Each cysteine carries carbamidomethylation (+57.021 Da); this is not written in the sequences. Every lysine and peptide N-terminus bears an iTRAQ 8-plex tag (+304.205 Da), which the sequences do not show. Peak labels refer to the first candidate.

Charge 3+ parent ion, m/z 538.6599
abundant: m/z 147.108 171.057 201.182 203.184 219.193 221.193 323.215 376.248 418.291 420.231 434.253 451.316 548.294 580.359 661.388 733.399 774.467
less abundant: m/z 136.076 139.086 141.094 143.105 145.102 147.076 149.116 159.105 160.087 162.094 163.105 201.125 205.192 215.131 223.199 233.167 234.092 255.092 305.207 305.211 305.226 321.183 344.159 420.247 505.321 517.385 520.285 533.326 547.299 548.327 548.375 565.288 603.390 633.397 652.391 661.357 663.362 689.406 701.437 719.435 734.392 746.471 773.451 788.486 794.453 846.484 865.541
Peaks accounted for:
m/z 548.294: b3
m/z 451.316: y1
m/z 661.388: b4
m/z 774.467: b5
m/z 376.248: b1
m/z 580.359: y2
m/z 746.471: a5
m/z 305.211: cleaved tag
Peptide: AGDLLFIEK
Reliability: 0.99
Next best: none
Mods: only the fixed ones
Formula: C61[13C]14H124N16[15N]2O20
Mass error: -4.4 ppm
Bond coverage: 6 of 8
Measured neutral mass: 1612.958 Da
Stretches of unproven order: G2-D3, F6-I7

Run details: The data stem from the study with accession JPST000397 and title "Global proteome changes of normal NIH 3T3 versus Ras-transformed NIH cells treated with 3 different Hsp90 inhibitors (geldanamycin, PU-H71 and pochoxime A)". Source species: Mus musculus. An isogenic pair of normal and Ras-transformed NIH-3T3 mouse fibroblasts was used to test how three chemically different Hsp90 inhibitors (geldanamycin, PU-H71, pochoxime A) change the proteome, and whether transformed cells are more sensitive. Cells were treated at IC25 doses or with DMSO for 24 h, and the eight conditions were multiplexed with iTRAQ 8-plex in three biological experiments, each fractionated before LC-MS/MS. Experimental condition: material: cultured fibroblast cells; time: 24 h treatment; medium: DMEM with 10% fetal bovine serum; mixed in run: normal NIH-3T3 and Ras-transformed NIH-3T3 cells treated with vehicle (DMSO), geldanamycin, PU-H71 or pochoxime A. Protease: trypsin. The mass spectrometer used for acquisition was TripleTOF 5600.